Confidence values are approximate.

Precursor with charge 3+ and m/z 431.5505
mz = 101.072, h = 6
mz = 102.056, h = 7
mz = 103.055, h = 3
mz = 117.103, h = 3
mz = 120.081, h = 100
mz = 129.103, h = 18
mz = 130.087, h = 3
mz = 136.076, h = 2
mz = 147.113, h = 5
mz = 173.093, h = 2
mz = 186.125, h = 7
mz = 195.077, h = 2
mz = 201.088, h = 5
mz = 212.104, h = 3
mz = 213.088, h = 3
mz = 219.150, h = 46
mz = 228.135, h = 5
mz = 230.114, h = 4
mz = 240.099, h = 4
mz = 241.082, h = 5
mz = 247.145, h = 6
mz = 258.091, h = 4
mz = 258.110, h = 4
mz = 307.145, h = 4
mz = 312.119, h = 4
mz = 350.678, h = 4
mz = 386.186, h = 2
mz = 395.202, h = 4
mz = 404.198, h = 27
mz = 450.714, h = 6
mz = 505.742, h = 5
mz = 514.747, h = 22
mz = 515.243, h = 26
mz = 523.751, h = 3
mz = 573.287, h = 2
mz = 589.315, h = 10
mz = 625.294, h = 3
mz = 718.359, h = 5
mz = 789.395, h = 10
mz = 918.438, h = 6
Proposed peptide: FVQEAEGKPC[+57.0215]K
Probability correct: 99%
Explained intensity: 92%
Bond coverage: 9 of 10
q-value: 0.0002
Measured neutral mass: 1291.630 Da
Peak assignments: 147.113 is y1+, 307.145 is y2+, 404.198 is y3+, 589.315 is y5+, 718.359 is y6+, 789.395 is y7+, 395.202 is y7++, 918.438 is y8+, 523.751 is y9++, 573.287 is y10++, 247.145 is b2+, 129.103 is y1-H2O+, 130.087 is y1-NH3+, 386.186 is y3-H2O+, 350.678 is y6-H2O++, 450.714 is y8-H2O++, 514.747 is y9-H2O++, 515.243 is y9-NH3++, 219.150 is a2+, 173.093 is int(EA-CO), 186.125 is int(GK), 201.088 is int(EA), 228.135 is int(VQ), 230.114 is int(QE-CO), 240.099 is int(QE-H2O), 258.091 is int(PC[+57.0215]), 258.110 is int(QE), 101.072 is imm. Q, 102.056 is imm. E, 120.081 is imm. F

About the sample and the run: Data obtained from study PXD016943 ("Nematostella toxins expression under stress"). The sample was obtained from Nematostella vectensis. Recorded for this sample: material: whole polyps (3 females pooled); strain: North Carolina population; treatment: control (20 °C, normal conditions). The protease here was trypsin. The instrument in this experiment was Q Exactive; ions were fragmented by HCD.